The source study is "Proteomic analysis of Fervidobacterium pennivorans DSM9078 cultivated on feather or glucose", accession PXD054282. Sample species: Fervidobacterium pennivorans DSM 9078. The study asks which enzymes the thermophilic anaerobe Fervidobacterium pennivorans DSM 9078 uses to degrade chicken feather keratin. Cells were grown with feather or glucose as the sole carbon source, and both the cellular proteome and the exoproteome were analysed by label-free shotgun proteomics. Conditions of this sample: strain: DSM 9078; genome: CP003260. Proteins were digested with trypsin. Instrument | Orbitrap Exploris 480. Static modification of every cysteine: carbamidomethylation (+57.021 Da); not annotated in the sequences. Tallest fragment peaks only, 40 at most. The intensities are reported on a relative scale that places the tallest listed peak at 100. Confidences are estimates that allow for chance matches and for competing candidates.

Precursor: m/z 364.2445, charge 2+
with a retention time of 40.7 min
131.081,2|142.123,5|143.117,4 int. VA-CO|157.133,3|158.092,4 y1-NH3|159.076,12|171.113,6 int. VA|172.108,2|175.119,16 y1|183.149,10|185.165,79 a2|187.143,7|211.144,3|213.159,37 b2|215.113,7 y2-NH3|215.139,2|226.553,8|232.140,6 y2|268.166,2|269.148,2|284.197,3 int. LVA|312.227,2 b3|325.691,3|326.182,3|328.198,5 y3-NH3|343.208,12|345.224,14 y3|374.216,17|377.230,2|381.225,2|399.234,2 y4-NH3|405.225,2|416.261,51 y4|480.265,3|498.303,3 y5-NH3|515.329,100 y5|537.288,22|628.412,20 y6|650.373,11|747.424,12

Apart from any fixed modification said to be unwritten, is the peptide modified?
No, none to report.

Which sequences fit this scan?
#1 VLVAIGR | secure

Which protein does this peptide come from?
Dihydrolipoyl dehydrogenase (Ferpe_0825, H9UBP8), residues 261 to 267.

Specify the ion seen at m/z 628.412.
For m/z 628.412, the assignment is y6: the last 6 residues (LVAIGR), charge 1+.

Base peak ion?
The m/z 515.329 peak is y5, meaning the last 5 residues (VAIGR), charge 1+.

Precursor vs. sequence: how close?
That is an error of -1.0 ppm, since the calculated m/z is 364.2449.